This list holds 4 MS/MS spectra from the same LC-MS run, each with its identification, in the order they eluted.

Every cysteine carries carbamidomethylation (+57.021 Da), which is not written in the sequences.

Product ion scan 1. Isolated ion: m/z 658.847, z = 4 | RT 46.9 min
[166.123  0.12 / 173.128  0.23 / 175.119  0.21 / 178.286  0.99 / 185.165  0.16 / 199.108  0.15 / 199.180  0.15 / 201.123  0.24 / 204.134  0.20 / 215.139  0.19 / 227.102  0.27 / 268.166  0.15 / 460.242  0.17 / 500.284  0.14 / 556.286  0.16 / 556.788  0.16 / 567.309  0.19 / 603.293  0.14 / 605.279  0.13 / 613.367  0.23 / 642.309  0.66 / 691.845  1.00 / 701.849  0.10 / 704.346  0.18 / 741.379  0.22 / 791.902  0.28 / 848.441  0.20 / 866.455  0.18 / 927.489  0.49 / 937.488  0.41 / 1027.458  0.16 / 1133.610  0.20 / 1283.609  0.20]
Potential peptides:
1) GGRIFSFTALTVVGDGNGRVGFGYGK (90%)
Ions assigned: [(173.128, "int(TV-CO)"), (201.123, "int(TV)"), (204.134, "y2"), (215.139, "int(LT)"), (460.242, "b9-H2O(2+)"), (556.286, "y11(2+)"), (556.788, "y11(2+) M+1"), (567.309, "b11-H2O(2+)"), (642.309, "y13(2+)"), (691.845, "y14(2+)"), (741.379, "y15(2+)"), (791.902, "y16(2+)"), (848.441, "y17(2+)"), (866.455, "b8"), (937.488, "b9"), (1283.609, "y13")]

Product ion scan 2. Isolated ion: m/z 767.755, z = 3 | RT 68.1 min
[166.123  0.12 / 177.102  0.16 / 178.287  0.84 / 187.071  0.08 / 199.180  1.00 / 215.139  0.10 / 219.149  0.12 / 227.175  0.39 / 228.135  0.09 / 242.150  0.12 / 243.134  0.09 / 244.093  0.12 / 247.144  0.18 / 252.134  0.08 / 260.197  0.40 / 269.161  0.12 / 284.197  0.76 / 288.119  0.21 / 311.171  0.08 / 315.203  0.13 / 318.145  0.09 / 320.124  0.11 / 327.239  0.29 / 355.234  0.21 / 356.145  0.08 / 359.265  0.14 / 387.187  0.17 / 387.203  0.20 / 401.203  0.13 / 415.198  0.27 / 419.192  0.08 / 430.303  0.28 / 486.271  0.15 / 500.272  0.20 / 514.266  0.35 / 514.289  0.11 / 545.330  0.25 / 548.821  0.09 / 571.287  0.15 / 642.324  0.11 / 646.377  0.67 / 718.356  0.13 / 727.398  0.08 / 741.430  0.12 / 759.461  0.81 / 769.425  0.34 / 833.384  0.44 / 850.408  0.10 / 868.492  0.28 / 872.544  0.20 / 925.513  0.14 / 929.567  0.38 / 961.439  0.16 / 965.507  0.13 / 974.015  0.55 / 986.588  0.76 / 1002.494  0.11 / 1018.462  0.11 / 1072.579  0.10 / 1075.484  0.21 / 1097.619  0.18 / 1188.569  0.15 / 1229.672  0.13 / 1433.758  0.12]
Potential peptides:
1) LIGAPPGYVGFDQGGLLTDAVIK (99%)
Ions assigned: [(187.071, "int(DA)"), (199.180, "a2"), (215.139, "int(LT)"), (227.175, "b2"), (228.135, "int(GGL)"), (242.150, "int(IGA)"), (244.093, "int(DQ)"), (252.134, "int(PPG)"), (260.197, "y2"), (284.197, "b3"), (288.119, "int(TDA)"), (318.145, "int(PGY)"), (320.124, "int(GFD)"), (327.239, "a4"), (355.234, "b4"), (359.265, "y3"), (387.187, "int(TDAV)"), (401.203, "int(LTDA)"), (415.198, "int(PPGY)"), (419.192, "int(VGFD)"), (430.303, "y4"), (514.266, "int(PPGYV)"), (545.330, "y5"), (548.821, "y11-H2O(2+)"), (571.287, "int(PPGYVG)"), (646.377, "y6"), (741.430, "a8"), (759.461, "y7"), (769.425, "b8"), (868.492, "b9"), (872.544, "y8"), (925.513, "b10"), (929.567, "y9"), (965.507, "y19-NH3(2+)"), (974.015, "y19(2+)"), (986.588, "y10"), (1072.579, "b11"), (1097.619, "y11-NH3"), (1229.672, "y12"), (1433.758, "y14")]

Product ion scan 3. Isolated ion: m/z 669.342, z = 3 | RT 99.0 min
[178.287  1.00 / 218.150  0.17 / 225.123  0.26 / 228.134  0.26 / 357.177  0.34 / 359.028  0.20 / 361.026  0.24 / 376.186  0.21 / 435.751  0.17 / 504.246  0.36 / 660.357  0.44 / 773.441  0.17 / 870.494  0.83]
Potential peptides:
1) [+42.0106]-SLNFLDFEQPIAELEAK (90%)
Ions assigned: [(218.150, "y2"), (225.123, "b2-H2O"), (228.134, "int(LN)"), (357.177, "b3"), (376.186, "int(FLD)"), (435.751, "y8(2+)"), (504.246, "b4"), (660.357, "y6"), (773.441, "y7"), (870.494, "y8")]

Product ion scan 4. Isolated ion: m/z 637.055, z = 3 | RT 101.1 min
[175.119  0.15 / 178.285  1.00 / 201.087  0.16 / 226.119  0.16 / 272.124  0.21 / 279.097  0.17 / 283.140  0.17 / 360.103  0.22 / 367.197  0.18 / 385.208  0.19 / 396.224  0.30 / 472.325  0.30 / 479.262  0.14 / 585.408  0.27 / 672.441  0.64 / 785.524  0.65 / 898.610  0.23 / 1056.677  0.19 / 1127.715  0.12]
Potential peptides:
1) EAAIIGGGIASALLSLALLR (99%)
Ions assigned: [(175.119, "y1"), (201.087, "b2"), (272.124, "b3"), (367.197, "b4-H2O"), (385.208, "b4"), (472.325, "y4"), (585.408, "y5"), (672.441, "y6"), (785.524, "y7"), (898.610, "y8"), (1056.677, "y10"), (1127.715, "y11")]

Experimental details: The sample was taken from Escherichia coli. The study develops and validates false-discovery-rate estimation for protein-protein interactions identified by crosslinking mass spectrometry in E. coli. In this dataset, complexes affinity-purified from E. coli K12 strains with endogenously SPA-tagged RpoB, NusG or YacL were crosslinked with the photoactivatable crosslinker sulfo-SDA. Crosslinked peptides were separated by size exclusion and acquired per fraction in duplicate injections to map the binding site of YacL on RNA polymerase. The sample: run type: fraction series; strain: K12; material: affinity pull-down eluate from cell lysate; genotype: SPA-tagged yacL; treatment: anti-FLAG pull-down, bait YacL; extract: sulfo-SDA crosslinked tryptic peptides, peptide size exclusion fraction; fraction: SEC fraction 07. Digestion was done with trypsin. Which instrument? Orbitrap Fusion Lumos.